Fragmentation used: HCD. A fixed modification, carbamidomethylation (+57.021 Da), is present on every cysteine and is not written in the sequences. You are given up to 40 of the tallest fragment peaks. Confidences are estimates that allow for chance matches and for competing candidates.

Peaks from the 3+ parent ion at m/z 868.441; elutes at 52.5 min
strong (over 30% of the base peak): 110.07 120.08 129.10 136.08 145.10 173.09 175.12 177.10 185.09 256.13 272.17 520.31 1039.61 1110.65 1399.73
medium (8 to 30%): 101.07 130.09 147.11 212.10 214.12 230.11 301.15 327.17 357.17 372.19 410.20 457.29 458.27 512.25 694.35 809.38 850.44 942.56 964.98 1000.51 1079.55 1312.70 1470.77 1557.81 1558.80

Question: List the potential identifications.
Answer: TATTASAAAASAASASSDAPPFQLGKPR [very high]

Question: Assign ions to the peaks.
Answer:
101.07,Q immonium
120.08,F immonium
145.10,a2
173.09,b2
175.12,y1
212.10,int. ASA-H2O
214.12,int. AAA
230.11,int. ASA
256.13,b3-H2O
272.17,y2
301.15,int. ASAA
357.17,b4-H2O
457.29,y4
520.31,y9^2
850.44,y17^2
942.56,y8
964.98,y20^2
1000.51,y21^2
1039.61,y9
1079.55,y23^2
1110.65,y10
1312.70,y12
1399.73,y13
1470.77,y14
1557.81,y15